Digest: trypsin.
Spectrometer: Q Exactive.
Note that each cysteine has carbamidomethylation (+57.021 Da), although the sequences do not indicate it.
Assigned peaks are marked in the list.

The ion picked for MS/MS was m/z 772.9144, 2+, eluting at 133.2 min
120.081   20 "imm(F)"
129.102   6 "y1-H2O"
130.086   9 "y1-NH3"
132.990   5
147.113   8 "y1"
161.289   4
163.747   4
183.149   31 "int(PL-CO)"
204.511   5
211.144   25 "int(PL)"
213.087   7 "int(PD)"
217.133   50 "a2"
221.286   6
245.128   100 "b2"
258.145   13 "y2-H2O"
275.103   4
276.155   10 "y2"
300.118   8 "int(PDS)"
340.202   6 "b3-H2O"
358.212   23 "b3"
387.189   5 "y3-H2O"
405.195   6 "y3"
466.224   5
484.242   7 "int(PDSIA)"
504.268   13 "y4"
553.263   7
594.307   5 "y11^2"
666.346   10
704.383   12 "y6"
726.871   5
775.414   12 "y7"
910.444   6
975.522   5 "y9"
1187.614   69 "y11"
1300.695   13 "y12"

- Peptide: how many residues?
  It contains 14 residues.

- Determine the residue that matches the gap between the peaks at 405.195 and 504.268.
  Peak-to-peak difference 99.073; matches valine (V), residue mass 99.068.

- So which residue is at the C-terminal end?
  Lysine, written K.

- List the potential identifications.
  FPLPDSIASIVEEK
Assignment confidence: 0.99

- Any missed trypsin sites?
  No site was missed.

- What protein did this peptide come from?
  Large ribosomal subunit protein uL3m (CHLRE_01g022250v5, A0A2K3E681), residues 98 to 111.

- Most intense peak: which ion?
  Peak m/z 245.128 -> b2: the first 2 residues (FP), charge 1+.

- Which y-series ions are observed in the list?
  y1, y2, y3, y4, y6, y7, y9, y11 and y12.